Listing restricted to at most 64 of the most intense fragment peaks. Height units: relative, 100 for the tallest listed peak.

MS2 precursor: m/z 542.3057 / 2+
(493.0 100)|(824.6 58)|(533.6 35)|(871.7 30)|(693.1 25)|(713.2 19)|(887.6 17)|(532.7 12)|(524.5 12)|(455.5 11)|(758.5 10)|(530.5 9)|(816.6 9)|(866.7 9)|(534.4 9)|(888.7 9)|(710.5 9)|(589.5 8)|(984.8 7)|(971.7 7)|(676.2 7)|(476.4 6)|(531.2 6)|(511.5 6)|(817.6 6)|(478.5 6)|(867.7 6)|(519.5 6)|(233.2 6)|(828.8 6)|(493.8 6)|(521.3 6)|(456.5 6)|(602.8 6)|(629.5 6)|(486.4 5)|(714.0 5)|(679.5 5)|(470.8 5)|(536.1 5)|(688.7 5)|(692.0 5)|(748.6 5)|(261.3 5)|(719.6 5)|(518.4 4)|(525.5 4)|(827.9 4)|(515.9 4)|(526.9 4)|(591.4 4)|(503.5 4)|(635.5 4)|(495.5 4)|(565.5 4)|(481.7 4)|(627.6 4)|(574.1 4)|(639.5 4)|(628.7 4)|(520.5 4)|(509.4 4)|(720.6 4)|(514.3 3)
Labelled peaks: y4+ = 476.4, y9++ = 493.0, b5+ = 495.5, precursor-H2O++ = 533.6, y5+ = 589.5, b6-NH3+ = 591.4, b7-H2O+ = 719.6, y7+ = 816.6, y7+ isotope = 817.6, b8+ = 866.7, b8+ isotope = 867.7, y8+ = 887.6, y8+ isotope = 888.7
Best match: VPANLLEEAK
Posterior probability: 0.99
Molecular formula: C48H82N12O16
Calculated mass: 1082.5972 Da
Precursor mass error: -0.3 ppm
Explained intensity: 35%
Bond coverage: 6 of 9
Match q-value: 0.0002
Protein match: Proteasome subunit alpha type-3 (SELMODRAFT_270930, D8RLK8)
Neutral mass: 1082.597 Da

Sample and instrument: Sample from Selaginella moellendorffii. Digestion: trypsin. Instrument for these spectra: Orbitrap Fusion Lumos. Fragment m/z values are accurate only to about 0.5.